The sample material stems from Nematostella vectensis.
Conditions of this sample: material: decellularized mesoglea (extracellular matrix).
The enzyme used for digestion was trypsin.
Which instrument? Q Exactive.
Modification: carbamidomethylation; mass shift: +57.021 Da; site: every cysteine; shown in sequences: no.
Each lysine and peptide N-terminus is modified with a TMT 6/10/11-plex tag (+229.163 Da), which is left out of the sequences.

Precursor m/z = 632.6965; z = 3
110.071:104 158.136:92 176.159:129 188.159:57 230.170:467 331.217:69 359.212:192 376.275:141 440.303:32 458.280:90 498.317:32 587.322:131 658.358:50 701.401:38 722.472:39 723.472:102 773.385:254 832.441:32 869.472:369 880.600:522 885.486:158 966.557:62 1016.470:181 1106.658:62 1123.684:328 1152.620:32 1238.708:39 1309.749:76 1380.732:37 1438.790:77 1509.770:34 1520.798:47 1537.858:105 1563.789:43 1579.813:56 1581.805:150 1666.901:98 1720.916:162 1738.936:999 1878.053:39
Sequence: EVEADQDFKK - near certain, 99%
Modifications: only the fixed ones; Precursor error: +3.6 ppm; Matched intensity: 50%; Backbone bonds with an ion: 8 of 9; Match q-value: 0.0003; Protein: Uncharacterized protein (NEMVEDRAFT_v1g223100, A7T6Q4); Location: 54-63; Protein's organism: Nematostella vectensis; Observed mass: 1895.068 Da
Matched peaks: {"cleaved tag": 230.17, "a1": 331.22, "b1": 359.21, "y1": 376.28, "b2": 458.28, "y4++": 498.32, "b3": 587.32, "b4": 658.36, "b5": 773.39, "y3": 880.60, "b7": 1016.47, "y5-NH3": 1106.66, "y5": 1123.68, "y6": 1238.71, "y7": 1309.75, "y8": 1438.79, "b9": 1520.80, "y9": 1537.86}